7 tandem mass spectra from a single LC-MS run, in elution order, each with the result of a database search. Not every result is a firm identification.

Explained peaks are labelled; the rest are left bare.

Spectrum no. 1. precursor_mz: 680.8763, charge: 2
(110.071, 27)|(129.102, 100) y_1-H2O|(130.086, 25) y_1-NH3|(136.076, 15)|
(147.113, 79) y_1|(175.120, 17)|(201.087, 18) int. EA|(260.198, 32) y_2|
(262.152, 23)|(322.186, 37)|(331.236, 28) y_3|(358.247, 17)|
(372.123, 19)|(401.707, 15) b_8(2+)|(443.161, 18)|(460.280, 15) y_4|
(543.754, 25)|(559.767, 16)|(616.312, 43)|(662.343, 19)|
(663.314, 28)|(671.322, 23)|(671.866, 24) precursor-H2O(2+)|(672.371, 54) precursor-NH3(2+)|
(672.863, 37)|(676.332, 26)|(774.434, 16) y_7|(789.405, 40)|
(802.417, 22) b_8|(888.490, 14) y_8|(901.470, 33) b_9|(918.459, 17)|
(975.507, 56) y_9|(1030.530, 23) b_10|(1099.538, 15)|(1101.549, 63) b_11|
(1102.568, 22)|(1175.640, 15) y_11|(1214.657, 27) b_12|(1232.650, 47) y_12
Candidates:
  KGSISNTNVEALK 0.99
Formula: C57H101N17O21
Matched intensity: 59%
Species: Rattus norvegicus
Order not shown by the fragments: S3-I4, T7-N8

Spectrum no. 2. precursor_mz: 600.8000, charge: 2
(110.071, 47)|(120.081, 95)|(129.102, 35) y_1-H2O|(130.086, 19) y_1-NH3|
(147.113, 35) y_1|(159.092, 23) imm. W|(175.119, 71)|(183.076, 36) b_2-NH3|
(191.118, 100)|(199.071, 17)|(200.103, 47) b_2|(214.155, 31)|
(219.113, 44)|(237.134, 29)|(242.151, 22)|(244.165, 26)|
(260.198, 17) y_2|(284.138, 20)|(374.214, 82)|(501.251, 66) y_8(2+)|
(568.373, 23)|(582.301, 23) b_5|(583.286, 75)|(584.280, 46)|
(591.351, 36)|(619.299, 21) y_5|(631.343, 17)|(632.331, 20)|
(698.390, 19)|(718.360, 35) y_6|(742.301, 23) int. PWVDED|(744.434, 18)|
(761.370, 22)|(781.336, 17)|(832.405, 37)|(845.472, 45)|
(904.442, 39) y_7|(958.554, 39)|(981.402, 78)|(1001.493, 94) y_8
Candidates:
  AQPWVDEDLK 0.99
Formula: C54H81N13O18
Matched intensity: 32%
Species: Rattus norvegicus
Order not shown by the fragments: A1-Q2, D6-D8

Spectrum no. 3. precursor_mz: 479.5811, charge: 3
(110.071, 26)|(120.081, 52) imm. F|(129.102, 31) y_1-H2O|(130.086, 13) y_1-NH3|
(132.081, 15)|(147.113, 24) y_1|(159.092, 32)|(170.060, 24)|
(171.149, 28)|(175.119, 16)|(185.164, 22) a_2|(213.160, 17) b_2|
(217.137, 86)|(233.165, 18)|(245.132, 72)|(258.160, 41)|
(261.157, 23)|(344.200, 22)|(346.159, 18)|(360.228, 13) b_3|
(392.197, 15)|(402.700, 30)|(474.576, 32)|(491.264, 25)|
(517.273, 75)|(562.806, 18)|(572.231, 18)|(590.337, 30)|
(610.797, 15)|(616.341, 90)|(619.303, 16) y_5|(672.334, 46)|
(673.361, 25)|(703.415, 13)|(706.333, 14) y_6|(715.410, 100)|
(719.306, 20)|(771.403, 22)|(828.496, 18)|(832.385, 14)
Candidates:
  IVFLEESSQQEK 0.90
Formula: C63H101N15O23
Matched intensity: 16%
Species: Rattus norvegicus
Order not shown by the fragments: I1-V2, L4-E6, S8-E11

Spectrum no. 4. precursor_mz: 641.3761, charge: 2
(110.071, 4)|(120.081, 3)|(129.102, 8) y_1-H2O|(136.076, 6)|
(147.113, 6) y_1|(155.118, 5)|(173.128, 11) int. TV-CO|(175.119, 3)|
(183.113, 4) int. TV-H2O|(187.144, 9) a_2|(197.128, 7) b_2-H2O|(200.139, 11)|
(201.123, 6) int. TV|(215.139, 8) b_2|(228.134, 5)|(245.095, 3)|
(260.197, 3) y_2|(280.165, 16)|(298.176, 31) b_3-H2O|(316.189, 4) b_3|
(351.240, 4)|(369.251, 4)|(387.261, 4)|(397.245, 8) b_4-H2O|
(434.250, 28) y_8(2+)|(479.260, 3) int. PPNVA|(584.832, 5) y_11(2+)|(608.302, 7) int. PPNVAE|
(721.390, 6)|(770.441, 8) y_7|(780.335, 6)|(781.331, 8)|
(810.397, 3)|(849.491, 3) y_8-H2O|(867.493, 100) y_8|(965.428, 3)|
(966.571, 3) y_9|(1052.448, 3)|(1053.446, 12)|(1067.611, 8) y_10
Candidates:
  LTTVPPNVAELK 0.99
Formula: C58H100N14O18
Matched intensity: 71%
Species: Rattus norvegicus
Order not shown by the fragments: P6-E10

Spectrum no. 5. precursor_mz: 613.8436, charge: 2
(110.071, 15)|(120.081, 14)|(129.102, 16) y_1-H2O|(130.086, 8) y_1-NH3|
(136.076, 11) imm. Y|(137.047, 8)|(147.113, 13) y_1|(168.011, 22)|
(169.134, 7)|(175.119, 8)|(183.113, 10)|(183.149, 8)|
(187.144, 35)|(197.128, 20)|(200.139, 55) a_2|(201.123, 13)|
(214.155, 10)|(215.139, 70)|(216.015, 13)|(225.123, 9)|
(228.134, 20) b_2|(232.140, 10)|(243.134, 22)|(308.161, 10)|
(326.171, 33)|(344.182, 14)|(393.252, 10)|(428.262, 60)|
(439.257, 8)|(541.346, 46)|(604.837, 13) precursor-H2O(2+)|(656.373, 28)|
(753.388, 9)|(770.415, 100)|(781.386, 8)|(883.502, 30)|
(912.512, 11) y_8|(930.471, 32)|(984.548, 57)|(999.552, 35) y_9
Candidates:
  NLSGGYLVLYK 0.90
Formula: C58H91N13O16
Matched intensity: 20%
Species: Rattus norvegicus
Order not shown by the fragments: N1-L2, G4-Y10

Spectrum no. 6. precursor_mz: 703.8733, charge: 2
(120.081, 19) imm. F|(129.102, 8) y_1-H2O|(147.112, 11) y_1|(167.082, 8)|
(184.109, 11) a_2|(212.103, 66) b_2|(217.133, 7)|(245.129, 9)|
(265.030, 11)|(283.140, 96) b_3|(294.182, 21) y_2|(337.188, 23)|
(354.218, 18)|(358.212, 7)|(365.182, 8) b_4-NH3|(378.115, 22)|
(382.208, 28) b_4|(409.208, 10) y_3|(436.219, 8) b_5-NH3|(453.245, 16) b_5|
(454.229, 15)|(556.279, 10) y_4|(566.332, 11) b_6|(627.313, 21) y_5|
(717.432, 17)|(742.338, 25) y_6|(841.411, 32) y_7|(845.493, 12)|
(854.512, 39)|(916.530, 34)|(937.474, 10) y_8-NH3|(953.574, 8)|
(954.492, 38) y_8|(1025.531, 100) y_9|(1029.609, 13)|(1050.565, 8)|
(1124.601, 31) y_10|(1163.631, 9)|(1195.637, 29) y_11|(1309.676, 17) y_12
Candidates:
  PNAVALVDAFDFK 0.90
Formula: C66H99N15O19
Matched intensity: 71%
Order not shown by the fragments: none

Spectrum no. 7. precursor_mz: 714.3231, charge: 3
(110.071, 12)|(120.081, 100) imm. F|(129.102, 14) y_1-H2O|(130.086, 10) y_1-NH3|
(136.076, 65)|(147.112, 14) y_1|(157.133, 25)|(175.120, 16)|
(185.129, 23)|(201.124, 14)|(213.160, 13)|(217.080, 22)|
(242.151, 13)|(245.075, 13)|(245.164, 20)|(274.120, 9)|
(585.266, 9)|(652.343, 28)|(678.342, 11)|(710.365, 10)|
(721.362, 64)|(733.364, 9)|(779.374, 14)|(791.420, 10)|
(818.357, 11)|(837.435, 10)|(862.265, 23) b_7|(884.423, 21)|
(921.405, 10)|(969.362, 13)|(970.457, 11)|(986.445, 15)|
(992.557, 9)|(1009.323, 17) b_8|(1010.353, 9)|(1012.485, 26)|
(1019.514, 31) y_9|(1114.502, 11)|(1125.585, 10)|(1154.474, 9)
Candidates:
  DPENC(mmts)QEFLGSSEVINWK 0.60

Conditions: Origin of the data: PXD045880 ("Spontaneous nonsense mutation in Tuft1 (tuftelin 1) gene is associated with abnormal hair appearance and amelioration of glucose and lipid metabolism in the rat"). This sample is of Rattus norvegicus origin. The study asks how a spontaneous nonsense mutation in the Tuft1 gene, found in the BXH6 recombinant inbred rat strain, affects glucose and lipid metabolism. Liver proteomes of four wild-type and four Tuft1 mutant BXH6 rats were compared by label-free DDA proteomics. Liver powder solubilised in 1% SDS, reduced with TCEP, alkylated with MMTS, SP4 cleanup, Lys-C/trypsin digestion, C18 desalting; 50 cm C18 nanoLC, 120 min gradient, Orbitrap Exploris 480 DDA with FAIMS (-40/-60 V). The protein sample was treated with trypsin for digestion. Acquisition details: instrument Orbitrap Exploris 480, fragmentation HCD.